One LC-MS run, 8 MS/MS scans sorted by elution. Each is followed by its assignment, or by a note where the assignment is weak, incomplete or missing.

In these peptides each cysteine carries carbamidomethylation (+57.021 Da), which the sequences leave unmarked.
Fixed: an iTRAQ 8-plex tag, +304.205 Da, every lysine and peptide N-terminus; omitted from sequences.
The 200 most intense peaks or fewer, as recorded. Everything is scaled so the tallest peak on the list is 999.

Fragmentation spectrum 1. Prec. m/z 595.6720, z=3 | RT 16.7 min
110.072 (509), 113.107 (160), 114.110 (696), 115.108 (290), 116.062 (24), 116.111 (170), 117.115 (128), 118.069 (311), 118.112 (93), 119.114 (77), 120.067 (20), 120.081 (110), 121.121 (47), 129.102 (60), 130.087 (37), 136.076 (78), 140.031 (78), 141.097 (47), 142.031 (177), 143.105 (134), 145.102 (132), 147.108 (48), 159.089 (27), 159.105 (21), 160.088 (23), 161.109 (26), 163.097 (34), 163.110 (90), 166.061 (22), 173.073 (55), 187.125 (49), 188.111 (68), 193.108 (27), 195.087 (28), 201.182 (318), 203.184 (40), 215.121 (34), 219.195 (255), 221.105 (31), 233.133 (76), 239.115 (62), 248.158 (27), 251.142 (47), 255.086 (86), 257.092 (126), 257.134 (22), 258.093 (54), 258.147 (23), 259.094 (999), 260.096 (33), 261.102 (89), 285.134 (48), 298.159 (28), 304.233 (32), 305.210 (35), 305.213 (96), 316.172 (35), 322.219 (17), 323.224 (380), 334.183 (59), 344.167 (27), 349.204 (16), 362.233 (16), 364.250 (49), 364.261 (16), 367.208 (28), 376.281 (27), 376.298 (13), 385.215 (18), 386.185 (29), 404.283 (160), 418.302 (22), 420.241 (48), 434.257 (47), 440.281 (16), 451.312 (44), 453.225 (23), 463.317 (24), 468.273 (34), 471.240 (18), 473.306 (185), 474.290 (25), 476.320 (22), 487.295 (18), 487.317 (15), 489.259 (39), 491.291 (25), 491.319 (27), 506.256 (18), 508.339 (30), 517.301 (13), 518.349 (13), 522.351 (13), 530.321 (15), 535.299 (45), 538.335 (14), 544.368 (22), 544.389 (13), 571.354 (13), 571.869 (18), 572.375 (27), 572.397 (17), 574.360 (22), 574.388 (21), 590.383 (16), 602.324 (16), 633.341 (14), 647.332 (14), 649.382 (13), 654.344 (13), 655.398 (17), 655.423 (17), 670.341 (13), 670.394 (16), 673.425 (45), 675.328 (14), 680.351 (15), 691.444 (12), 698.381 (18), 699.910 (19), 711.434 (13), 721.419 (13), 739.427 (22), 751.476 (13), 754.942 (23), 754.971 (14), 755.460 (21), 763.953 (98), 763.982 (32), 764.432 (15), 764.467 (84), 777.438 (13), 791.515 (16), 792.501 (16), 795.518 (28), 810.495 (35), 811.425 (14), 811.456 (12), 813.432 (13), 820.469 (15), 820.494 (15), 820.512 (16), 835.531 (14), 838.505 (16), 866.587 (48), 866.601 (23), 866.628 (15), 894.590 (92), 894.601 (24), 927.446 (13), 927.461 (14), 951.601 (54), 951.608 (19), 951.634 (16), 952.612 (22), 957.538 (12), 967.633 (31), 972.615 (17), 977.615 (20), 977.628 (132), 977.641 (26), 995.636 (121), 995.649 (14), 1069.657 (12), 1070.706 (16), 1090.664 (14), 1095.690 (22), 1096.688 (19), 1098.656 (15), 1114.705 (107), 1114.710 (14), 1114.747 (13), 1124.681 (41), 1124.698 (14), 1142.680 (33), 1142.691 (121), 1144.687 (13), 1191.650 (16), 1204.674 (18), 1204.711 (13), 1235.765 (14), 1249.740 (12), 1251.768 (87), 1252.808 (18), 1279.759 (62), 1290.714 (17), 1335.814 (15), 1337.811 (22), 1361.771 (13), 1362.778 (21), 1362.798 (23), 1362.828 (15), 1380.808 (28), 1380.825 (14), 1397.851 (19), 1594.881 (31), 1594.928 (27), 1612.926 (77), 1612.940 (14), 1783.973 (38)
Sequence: not identified

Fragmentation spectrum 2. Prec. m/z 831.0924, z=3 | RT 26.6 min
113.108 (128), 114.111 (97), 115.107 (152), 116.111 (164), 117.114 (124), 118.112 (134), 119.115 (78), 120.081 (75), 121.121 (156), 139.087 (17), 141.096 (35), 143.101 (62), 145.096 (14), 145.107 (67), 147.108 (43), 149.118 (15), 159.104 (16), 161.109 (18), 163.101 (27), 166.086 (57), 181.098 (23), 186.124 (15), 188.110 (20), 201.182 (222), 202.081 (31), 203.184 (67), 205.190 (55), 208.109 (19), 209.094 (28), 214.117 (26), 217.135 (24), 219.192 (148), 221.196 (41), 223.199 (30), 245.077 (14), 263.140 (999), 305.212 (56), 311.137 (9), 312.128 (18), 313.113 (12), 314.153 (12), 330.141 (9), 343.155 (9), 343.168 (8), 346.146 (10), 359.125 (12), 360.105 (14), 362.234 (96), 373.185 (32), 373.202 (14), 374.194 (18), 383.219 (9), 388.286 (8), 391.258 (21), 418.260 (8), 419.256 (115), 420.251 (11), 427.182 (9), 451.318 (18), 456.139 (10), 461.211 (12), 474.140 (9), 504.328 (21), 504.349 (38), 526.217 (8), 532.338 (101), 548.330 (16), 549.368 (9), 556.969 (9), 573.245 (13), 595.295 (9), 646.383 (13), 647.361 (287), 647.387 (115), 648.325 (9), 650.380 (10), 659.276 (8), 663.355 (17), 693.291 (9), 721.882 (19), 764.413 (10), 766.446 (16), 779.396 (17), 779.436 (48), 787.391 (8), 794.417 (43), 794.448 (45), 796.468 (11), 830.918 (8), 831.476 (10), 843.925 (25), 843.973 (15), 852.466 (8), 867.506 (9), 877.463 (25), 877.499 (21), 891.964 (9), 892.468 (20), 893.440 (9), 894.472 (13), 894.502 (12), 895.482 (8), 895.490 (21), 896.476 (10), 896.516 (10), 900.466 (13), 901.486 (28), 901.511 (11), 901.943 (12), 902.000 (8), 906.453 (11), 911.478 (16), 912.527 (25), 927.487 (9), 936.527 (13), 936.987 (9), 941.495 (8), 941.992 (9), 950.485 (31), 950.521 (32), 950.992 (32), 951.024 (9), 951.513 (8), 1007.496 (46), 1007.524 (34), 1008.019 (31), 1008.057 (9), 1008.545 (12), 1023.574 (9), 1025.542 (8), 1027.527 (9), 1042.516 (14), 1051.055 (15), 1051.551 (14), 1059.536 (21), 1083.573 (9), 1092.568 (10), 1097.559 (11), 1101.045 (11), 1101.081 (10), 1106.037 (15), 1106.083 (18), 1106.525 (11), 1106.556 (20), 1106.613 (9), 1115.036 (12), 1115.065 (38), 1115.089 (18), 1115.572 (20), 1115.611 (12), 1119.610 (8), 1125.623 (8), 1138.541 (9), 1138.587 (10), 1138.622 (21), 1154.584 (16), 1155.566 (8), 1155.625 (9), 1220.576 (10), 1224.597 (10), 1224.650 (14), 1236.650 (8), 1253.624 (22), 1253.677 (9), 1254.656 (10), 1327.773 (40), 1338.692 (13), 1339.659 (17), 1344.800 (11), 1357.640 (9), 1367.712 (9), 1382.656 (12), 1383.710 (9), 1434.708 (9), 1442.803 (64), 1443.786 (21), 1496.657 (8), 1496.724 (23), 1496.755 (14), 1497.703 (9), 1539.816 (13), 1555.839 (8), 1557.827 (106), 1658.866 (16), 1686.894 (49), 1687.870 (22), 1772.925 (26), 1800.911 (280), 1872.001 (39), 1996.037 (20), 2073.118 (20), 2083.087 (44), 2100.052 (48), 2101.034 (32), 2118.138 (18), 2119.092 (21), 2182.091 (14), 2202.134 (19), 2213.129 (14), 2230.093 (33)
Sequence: not identified

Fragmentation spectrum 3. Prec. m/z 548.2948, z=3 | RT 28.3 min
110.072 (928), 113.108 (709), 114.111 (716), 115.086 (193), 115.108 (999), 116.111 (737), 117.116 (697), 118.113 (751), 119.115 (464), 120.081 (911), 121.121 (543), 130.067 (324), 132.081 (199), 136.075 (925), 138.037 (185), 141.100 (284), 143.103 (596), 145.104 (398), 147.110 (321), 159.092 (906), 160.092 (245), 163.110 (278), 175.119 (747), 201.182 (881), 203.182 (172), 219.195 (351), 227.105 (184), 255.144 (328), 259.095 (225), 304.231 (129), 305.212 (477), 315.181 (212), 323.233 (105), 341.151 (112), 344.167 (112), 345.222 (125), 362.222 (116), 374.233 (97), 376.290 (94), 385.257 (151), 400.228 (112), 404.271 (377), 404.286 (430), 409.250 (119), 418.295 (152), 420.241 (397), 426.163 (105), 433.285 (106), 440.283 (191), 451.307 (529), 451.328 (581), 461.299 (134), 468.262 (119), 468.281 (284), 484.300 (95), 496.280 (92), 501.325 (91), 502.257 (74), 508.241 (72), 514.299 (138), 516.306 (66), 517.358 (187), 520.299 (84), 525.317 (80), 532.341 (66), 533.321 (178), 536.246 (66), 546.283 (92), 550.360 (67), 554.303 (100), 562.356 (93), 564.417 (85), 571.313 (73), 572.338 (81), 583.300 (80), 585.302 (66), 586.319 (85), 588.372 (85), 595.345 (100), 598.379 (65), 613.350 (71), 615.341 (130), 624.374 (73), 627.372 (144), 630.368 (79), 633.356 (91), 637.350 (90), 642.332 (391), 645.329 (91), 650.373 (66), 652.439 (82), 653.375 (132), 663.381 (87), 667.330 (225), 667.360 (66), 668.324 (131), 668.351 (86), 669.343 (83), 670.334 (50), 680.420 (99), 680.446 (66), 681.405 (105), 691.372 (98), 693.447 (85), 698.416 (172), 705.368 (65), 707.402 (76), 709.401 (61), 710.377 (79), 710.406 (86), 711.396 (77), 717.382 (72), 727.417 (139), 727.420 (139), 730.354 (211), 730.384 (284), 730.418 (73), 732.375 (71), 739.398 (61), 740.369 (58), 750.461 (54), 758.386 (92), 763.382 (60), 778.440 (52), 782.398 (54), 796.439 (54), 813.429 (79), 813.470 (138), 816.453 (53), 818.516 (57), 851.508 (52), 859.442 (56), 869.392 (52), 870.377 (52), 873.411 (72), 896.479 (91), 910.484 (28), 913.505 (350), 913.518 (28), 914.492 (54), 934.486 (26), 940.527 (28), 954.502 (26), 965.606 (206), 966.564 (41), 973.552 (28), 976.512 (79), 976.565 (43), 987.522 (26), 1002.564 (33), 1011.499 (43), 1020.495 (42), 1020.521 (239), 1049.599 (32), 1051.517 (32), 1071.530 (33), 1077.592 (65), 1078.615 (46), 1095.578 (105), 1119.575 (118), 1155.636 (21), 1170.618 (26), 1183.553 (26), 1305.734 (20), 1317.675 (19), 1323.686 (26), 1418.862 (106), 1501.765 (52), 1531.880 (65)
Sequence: YFDWPEGLRR 95%
Interpreted peaks: tag reporter = 113.108, tag reporter = 114.111, tag reporter = 115.108, tag reporter = 116.111, tag reporter = 117.116, tag reporter = 118.113, tag reporter = 119.115, tag reporter = 121.121, Imm-Y = 136.075, Imm-W = 159.092, y1 = 175.119, tag ion = 305.212, a1 = 440.283, b1 = 468.281, y4-NH3 = 484.300, y4 = 501.325, y5-NH3 = 613.350, b2 = 615.341, y5 = 630.368, y6-H2O = 709.401, y6-NH3 = 710.406, y6 = 727.420, b3 = 730.384, y7-NH3 = 896.479, y7 = 913.505, y8-NH3 = 1011.499

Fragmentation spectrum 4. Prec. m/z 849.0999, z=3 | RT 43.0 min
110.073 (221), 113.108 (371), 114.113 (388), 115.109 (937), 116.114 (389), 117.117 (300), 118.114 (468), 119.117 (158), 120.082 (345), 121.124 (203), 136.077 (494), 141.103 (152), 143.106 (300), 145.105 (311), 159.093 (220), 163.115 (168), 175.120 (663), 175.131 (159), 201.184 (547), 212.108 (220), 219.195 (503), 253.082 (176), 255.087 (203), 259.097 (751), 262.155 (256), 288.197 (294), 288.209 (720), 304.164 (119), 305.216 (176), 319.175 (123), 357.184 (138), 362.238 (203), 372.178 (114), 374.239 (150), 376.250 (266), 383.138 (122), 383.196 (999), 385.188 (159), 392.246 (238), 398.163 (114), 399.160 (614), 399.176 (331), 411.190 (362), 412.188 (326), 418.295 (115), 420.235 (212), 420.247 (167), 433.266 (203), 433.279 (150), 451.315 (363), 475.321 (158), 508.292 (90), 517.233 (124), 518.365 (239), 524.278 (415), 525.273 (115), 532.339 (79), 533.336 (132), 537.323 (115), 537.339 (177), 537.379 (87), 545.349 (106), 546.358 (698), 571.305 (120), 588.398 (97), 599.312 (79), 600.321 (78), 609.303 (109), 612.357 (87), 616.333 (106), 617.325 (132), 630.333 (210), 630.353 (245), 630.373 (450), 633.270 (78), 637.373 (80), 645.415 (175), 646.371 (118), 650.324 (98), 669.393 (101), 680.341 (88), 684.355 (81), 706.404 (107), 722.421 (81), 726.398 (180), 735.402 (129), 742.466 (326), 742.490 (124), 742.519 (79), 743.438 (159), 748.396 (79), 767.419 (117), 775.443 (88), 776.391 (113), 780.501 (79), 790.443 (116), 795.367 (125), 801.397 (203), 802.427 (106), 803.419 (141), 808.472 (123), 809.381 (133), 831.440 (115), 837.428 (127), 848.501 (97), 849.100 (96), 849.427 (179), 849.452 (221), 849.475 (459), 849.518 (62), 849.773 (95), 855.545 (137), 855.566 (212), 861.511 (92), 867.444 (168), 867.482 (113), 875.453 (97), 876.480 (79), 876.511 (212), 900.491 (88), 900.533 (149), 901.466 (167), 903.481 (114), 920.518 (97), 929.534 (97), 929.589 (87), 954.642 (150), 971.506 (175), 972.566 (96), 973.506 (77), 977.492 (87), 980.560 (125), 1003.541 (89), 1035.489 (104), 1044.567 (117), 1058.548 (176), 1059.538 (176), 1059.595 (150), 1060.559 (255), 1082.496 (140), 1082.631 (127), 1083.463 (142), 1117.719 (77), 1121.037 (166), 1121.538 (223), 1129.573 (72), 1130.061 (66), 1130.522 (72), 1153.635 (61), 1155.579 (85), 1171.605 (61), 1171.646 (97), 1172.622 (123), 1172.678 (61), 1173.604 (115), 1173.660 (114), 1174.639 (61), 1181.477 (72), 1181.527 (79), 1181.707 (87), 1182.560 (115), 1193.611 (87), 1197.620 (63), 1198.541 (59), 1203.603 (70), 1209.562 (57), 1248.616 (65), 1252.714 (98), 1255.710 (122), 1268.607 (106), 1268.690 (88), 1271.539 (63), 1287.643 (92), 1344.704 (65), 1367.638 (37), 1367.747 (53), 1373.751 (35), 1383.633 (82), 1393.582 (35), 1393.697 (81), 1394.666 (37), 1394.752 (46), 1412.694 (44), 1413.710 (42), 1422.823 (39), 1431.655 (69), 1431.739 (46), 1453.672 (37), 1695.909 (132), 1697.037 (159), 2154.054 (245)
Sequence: no reliable match

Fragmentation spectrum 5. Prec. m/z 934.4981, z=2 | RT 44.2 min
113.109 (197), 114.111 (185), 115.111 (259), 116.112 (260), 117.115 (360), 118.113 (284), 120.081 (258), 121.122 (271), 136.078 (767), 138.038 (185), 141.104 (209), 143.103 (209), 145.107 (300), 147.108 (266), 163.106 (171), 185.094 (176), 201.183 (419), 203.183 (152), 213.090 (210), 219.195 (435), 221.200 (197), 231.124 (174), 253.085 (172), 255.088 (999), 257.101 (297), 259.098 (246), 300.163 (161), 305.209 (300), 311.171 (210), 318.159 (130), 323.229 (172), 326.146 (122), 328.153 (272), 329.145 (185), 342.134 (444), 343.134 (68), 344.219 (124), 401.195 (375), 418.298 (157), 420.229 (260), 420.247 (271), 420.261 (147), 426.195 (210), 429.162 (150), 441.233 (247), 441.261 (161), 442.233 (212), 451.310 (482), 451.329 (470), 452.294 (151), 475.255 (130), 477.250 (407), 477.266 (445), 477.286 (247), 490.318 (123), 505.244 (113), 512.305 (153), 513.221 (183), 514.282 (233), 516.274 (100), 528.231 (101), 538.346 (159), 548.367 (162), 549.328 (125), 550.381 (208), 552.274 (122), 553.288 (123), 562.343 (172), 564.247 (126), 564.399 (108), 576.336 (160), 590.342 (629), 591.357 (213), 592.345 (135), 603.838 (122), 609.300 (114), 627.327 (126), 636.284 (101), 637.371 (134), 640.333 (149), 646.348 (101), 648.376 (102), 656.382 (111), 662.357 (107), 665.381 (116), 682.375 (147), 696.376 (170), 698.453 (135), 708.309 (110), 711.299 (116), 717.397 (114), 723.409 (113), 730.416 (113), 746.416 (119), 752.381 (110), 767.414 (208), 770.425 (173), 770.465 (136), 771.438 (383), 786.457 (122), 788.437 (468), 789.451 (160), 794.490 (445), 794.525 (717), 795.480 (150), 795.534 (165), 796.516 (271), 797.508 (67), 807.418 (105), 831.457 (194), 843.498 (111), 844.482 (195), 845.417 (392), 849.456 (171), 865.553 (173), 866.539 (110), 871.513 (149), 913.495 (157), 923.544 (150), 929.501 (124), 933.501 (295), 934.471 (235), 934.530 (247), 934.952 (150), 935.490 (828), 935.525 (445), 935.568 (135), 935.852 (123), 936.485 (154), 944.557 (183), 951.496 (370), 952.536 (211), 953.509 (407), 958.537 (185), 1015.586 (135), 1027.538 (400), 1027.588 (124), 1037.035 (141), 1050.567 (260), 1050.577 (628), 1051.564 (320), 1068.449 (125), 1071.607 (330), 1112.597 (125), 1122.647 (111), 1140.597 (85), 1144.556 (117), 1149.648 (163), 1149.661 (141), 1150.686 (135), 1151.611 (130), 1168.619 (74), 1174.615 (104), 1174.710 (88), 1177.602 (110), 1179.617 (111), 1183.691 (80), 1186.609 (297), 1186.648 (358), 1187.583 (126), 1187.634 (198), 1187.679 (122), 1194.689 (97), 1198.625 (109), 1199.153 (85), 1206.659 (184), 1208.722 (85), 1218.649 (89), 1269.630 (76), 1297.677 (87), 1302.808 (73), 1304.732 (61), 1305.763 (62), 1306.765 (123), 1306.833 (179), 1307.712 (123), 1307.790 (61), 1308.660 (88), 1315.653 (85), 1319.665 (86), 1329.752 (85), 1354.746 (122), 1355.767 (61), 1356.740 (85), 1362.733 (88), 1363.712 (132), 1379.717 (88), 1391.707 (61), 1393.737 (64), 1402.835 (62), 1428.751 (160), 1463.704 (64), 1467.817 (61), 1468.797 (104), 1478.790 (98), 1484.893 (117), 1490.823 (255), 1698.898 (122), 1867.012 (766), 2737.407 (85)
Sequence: unassigned

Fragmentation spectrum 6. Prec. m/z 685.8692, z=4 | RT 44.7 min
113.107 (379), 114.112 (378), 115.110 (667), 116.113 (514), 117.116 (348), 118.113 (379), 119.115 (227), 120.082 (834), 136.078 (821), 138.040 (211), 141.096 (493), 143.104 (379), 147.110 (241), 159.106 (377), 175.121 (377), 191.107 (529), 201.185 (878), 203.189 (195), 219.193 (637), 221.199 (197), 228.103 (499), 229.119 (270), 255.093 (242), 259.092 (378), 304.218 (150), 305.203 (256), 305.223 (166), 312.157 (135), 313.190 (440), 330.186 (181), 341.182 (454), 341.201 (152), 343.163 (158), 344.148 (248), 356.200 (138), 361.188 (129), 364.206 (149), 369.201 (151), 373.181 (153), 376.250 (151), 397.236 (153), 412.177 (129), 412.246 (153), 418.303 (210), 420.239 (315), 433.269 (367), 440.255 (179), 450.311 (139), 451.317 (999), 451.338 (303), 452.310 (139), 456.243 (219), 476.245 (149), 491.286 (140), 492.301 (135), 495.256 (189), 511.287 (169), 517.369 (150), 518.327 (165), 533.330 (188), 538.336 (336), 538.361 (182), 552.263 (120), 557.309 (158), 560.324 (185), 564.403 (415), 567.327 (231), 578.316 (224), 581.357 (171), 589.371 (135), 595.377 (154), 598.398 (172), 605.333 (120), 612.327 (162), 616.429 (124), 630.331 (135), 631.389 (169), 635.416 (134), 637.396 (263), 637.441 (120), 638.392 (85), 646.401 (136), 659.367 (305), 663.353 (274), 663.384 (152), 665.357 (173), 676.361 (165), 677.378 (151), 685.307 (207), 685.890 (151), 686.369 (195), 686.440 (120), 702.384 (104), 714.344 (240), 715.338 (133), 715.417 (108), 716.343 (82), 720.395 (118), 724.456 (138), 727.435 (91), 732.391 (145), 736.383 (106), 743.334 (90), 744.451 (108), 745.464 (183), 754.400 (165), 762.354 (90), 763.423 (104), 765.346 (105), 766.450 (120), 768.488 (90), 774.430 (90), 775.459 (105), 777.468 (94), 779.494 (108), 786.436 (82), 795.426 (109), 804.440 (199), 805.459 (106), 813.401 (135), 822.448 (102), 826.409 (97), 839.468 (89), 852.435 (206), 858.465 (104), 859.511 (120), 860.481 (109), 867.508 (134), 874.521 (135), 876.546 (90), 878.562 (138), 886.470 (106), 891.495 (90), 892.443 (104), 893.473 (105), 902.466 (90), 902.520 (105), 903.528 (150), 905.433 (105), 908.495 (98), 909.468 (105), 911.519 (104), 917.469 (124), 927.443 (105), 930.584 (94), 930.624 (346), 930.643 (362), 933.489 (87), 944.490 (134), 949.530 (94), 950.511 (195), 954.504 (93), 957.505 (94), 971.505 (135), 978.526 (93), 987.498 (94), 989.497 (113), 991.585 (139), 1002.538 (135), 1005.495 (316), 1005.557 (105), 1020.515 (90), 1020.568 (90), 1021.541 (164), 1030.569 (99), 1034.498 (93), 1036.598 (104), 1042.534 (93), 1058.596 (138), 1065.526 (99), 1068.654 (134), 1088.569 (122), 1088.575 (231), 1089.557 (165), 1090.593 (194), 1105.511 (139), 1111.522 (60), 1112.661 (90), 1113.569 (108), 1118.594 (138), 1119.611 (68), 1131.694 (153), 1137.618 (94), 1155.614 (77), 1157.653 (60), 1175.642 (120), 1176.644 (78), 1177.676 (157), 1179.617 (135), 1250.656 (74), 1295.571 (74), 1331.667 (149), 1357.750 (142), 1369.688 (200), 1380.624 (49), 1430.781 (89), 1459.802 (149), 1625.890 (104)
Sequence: unknown

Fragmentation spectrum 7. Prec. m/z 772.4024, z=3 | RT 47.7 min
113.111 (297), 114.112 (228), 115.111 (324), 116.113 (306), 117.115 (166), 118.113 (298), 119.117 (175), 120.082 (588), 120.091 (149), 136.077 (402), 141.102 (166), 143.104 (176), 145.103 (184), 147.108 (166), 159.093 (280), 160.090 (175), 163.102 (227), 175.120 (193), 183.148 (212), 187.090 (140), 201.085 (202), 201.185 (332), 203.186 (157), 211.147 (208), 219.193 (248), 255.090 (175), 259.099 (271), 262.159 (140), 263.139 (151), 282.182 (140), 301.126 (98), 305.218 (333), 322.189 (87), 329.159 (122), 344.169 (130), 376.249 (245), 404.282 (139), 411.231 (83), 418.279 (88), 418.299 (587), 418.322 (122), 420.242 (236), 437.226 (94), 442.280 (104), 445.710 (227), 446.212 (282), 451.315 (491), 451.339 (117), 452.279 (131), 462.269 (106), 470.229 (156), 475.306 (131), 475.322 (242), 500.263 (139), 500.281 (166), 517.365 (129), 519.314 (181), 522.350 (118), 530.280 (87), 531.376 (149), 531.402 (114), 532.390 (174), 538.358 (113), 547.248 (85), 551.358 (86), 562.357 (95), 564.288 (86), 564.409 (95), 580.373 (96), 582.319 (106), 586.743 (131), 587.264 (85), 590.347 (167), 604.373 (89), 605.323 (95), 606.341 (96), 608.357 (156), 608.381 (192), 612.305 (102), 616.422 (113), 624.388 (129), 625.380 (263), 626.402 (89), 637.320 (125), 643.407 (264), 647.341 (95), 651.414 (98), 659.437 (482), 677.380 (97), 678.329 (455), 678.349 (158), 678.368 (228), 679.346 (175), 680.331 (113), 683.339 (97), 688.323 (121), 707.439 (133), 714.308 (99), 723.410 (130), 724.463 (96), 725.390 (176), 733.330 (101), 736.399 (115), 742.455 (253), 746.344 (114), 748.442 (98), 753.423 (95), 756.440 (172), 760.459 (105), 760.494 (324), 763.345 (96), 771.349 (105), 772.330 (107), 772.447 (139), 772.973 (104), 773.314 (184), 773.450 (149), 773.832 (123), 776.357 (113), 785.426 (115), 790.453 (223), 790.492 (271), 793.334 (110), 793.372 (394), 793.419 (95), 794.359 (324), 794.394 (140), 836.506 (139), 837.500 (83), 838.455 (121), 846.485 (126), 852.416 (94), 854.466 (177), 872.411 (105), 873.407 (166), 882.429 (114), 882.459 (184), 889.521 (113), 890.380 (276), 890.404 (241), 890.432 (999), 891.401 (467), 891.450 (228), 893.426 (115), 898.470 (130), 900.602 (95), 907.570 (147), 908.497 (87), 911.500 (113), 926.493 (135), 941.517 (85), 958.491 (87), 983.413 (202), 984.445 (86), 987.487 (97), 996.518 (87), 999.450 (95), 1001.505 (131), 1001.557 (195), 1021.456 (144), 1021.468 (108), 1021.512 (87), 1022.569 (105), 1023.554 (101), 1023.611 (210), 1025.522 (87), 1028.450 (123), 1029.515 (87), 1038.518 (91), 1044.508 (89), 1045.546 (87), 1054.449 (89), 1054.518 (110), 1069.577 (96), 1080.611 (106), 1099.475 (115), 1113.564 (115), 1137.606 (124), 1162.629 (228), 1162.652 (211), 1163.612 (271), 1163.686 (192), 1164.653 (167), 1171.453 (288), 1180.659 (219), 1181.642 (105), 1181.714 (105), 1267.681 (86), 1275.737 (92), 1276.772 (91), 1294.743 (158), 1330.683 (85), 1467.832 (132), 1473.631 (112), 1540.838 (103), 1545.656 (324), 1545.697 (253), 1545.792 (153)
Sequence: none found

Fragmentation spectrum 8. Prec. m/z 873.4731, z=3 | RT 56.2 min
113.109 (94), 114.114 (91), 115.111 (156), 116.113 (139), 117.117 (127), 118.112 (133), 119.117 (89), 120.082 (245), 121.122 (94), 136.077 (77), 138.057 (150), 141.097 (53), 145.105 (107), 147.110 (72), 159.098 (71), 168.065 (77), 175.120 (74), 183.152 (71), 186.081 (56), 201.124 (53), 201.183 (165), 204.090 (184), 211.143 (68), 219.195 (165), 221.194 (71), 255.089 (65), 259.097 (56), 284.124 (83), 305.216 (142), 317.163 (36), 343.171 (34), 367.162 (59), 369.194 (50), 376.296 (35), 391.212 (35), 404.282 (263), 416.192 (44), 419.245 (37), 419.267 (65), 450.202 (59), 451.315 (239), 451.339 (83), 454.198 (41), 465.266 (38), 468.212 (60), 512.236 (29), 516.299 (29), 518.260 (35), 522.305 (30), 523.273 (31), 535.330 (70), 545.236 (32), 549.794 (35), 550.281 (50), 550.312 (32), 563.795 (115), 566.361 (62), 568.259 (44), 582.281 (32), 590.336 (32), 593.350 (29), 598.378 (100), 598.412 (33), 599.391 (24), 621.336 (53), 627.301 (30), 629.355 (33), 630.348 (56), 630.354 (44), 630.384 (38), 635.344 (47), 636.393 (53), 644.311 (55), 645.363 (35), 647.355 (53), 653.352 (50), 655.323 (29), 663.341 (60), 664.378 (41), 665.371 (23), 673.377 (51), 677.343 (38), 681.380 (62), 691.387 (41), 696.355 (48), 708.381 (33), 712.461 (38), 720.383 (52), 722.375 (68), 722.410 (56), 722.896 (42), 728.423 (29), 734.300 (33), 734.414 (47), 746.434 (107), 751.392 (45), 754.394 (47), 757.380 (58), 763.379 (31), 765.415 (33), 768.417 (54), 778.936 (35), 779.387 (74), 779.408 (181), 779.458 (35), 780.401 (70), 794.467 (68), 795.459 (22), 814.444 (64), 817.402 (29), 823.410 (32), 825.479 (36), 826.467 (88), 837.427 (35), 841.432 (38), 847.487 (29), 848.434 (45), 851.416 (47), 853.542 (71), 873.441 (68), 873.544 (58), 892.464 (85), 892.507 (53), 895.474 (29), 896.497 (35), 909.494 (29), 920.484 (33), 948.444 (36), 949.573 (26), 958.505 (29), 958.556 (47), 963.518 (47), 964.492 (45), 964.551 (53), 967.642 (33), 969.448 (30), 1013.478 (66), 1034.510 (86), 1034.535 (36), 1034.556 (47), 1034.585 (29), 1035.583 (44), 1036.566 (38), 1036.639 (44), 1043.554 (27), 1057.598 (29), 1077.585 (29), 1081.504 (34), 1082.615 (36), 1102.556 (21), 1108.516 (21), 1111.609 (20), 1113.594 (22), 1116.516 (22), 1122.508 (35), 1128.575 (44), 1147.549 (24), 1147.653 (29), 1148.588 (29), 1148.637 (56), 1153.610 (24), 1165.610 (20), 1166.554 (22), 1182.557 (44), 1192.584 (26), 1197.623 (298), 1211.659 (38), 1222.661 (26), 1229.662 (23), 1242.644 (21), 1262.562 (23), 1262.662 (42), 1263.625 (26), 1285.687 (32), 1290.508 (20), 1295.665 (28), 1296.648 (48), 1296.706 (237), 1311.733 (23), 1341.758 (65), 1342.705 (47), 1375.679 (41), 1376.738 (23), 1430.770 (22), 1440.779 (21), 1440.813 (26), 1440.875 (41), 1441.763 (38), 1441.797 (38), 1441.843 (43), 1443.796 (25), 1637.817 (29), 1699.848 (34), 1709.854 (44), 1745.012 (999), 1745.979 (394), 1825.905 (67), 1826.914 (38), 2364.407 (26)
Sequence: unidentified

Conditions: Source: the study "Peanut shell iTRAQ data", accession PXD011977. The sample was obtained from Arachis hypogaea. The sample: run type: fraction series; material: shell; extract: high-pH reversed-phase peptide fraction; itraq channels: mixed treatment conditions. Proteolysis: trypsin. The experiment used TripleTOF 5600 as its mass spectrometer.